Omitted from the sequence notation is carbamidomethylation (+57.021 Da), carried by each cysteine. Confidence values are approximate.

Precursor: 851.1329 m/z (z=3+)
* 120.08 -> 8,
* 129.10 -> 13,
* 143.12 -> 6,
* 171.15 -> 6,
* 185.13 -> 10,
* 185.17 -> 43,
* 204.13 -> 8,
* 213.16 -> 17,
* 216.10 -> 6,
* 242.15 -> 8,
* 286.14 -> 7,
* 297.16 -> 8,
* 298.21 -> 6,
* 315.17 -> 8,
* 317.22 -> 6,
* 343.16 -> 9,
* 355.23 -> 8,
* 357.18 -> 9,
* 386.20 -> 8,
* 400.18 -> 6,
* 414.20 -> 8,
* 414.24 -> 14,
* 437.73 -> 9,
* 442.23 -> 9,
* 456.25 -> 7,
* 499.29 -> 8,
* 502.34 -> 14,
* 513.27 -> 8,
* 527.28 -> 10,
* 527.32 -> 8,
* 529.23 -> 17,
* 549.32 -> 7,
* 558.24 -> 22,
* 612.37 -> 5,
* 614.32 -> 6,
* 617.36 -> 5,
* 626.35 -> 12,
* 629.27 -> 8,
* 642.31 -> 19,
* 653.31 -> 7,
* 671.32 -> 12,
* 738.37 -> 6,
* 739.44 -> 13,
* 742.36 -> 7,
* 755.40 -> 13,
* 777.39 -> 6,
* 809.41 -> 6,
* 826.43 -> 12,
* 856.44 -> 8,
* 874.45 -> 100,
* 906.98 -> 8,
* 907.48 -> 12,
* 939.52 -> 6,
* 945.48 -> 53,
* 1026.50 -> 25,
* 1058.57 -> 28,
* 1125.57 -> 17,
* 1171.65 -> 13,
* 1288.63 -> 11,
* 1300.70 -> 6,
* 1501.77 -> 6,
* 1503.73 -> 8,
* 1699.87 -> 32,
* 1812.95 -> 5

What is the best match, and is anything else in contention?
IVGDGIAILPTSNELLAPCDGKIGK
Certainty: 0.99

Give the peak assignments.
[(204.13, "y2+"), (317.22, "y3+"), (502.34, "y5+"), (617.36, "y6+"), (777.39, "y7+"), (874.45, "y8+"), (437.73, "y8++"), (945.48, "y9+"), (1058.57, "y10+"), (1171.65, "y11+"), (1300.70, "y12+"), (1501.77, "y14+"), (1699.87, "y16+"), (1812.95, "y17+"), (906.98, "y17++"), (213.16, "b2+"), (442.23, "b5+"), (626.35, "b7+"), (739.44, "b8+"), (129.10, "y1-H2O+"), (856.44, "y8-H2O+"), (185.17, "a2+"), (414.24, "a5+"), (185.13, "internal IA"), (242.15, "internal GIA"), (286.14, "internal DGI"), (298.21, "internal IAI"), (343.16, "internal GDGI"), (355.23, "internal GIAI"), (357.18, "internal NEL"), (400.18, "internal PTSN"), (529.23, "internal PTSNE"), (558.24, "internal PCDGK"), (642.31, "internal PTSNEL"), (671.32, "internal PCDGKI"), (907.48, "y17++ isotope")]

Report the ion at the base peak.
Peak at m/z 874.45, assigned y8+: the last 8 residues (PCDGKIGK), charge 1+.

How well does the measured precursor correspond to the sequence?
The m/z should be 851.1315 in theory, so the error is +1.6 ppm.

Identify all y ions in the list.
y2, y3, y5, y6, y7, y8, y9, y10, y11, y12, y14, y16 and y17.

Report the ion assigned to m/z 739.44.
What appears at m/z 739.44 is b8+, namely the first 8 residues (IVGDGIAI), charge 1+.